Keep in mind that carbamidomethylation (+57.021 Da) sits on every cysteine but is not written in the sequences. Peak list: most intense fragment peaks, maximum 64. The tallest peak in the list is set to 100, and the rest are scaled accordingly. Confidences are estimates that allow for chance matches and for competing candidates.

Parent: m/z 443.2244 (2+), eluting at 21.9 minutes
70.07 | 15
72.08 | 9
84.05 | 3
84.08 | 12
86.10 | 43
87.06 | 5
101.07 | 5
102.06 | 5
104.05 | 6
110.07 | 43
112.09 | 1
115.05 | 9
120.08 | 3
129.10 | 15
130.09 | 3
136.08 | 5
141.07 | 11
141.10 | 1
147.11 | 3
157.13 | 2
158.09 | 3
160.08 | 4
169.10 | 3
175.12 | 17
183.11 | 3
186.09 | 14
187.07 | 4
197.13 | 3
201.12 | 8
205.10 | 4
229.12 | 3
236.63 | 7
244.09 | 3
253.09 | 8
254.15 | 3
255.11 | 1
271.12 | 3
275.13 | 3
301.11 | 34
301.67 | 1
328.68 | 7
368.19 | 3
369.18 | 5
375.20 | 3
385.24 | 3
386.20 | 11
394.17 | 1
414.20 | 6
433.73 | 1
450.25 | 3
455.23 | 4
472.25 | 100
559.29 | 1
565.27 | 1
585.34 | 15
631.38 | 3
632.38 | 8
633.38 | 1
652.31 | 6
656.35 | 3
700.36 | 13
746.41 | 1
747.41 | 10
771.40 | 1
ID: GGADIPAER (secure, 99%)
Mods: none; Chemical formula: C36H60N12O14; Protein match: Fumarylacetoacetate hydrolase family protein (F7D13_10195, A0ABX6EII2)
Matched peaks: P immonium (70.07); E-H2O immonium (84.05); L/I immonium (86.10); a2 (87.06); E immonium (102.06); R-NH3 immonium (112.09); b2 (115.05); int(PA-CO) (141.10); a3 (158.09); int(PA) (169.10); y1 (175.12); b3 (186.09); int(AD) (187.07); int(DI-CO) (201.12); int(DI) (229.12); y4^2 (236.63); int(GAD) (244.09); b4 (301.11); y3 (375.20); y7^2 (386.20); b5 (414.20); y4-NH3 (455.23); y4 (472.25); y5 (585.34); y6 (700.36); y7 (771.40)

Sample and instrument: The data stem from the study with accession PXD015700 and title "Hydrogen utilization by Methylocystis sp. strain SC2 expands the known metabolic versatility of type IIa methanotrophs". The sample material stems from Methylocystis hydrogenophila. Conditions of this sample: strain: SC2; material: cells. Digestion enzyme: trypsin. Which instrument? Q Exactive.